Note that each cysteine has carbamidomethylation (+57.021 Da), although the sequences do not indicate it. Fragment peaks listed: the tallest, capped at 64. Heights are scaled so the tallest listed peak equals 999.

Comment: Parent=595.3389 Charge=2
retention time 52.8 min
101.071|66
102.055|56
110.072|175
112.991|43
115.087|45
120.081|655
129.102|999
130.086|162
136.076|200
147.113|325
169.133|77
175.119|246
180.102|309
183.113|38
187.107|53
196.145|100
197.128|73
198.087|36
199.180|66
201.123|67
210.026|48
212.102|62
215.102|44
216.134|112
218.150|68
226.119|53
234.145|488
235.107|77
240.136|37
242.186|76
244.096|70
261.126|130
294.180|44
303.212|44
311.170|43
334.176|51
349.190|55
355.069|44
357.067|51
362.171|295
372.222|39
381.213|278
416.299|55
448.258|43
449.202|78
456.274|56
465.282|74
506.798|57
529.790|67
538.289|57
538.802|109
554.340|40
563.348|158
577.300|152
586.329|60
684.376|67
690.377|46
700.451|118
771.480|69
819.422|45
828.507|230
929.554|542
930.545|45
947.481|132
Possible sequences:
* LM(ox)TGAGNILKR	confident
PTMs: oxidation on M2
Cleavages seen: 8 of 10
Peak assignments: y1 at 175.119; y2 at 303.212; y3 at 416.299; y6 at 700.451; y7 at 771.480; y8 at 828.507; y9 at 929.554; y9^2 at 465.282; y10^2 at 538.802; b2 at 261.126; b3 at 362.171; y9-H2O^2 at 456.274; y10-CH4SO^2 at 506.798; y10-H2O^2 at 529.790; b2-CH4SO at 197.128; a3 at 334.176; precursor-H2O^2 at 586.329

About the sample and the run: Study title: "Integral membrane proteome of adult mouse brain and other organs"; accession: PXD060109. Species sampled: Mus musculus. Experimental condition: genotype: wild type; material: forebrain; extract: integral membrane fraction (carbonate-extracted); time: adult. Digest: trypsin.